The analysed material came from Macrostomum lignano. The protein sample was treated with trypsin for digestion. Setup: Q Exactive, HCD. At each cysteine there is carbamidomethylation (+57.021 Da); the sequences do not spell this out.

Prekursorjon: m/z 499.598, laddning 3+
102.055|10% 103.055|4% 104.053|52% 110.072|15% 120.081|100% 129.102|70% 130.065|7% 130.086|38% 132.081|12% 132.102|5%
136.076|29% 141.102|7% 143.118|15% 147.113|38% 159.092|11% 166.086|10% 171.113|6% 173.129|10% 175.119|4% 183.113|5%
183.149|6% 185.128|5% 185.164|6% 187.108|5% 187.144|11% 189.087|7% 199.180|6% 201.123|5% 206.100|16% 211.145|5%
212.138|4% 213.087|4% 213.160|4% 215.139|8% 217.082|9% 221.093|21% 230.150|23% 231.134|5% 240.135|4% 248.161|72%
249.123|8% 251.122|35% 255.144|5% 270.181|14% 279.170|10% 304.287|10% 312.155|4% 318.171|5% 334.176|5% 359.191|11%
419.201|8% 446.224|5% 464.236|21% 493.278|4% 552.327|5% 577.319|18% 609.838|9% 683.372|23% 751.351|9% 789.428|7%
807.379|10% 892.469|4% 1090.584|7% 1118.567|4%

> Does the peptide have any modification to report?
No reportable modification.

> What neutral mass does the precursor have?
A neutral mass of 1495.772 Da follows from (m/z − 1.00728) × 3.

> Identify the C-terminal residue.
Residue: lysine (K).

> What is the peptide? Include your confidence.
#1 MFDRLSGLLSETK	99%

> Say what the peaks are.
102.055: immonium E, 104.053: immonium M, 120.081: immonium F, 129.102: y1-18, 130.086: y1-17, 143.118: GL-28 internal, 147.113: y1, 171.113: GL internal, 173.129: LS-28 internal, 183.113: LS-18 internal, 189.087: SE-28 internal, 201.123: LS internal, 217.082: SE internal, 230.150: y2-18, 231.134: y2-17, 248.161: y2, 251.122: a2, 359.191: y3-18, 419.201: FDR internal, 446.224: y4-18, 464.236: y4, 552.327: y10^2+, 577.319: y5, 609.838: y11^2+, 683.372: y12^2+, 807.379: b7

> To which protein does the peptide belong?
Aldehyde dehydrogenase (A0A1I8IVZ0), residues 291 to 303; number of other genes with the same peptide: 3.

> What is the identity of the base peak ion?
Assignment for m/z 120.081: immonium F, i.e. the immonium ion of phenylalanine.